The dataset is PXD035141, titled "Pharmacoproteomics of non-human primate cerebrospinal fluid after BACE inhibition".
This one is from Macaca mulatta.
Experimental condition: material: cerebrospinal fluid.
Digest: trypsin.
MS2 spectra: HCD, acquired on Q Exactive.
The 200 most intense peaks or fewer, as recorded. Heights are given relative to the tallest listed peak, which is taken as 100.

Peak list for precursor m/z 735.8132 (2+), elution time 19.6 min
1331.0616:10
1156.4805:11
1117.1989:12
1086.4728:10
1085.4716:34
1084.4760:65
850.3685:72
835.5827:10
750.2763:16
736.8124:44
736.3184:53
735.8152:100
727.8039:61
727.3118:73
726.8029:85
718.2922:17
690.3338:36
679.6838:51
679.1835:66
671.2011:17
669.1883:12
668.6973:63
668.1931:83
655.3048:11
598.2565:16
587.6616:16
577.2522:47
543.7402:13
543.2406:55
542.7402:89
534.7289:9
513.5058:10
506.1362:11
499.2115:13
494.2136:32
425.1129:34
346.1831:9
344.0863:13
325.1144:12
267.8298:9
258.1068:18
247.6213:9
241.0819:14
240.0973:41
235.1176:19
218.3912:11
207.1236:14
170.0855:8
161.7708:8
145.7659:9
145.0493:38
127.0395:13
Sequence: EQEPHC[+57.0215]IC[+57.0215]ANGR [99%]
Modified residues: carbamidomethylation on C6 and carbamidomethylation on C8
Calculated monoisotopic mass: 1469.6140 Da
Explained intensity: 51%
Cleavages seen: 7 of 11
Order not shown by the fragments: E1-Q2, C8-A9, N10-R12
What each peak is:
735.8152	parent²⁺
542.7402	y9²⁺
726.8029	parent-H2O²⁺
850.3685	y7
1084.4760	y9
543.2406	y9²⁺ M+1
736.3184	parent²⁺ M+1
577.2522	y5
240.0973	b2-H2O
690.3338	y6
1085.4716	y9 M+1
494.2136	y8²⁺
235.1176	internal PH
258.1068	b2
598.2565	y10-H2O²⁺
241.0819	b2-NH3
207.1236	internal PH-CO
543.7402	y9²⁺ M+2
1086.4728	y9 M+2
346.1831	y3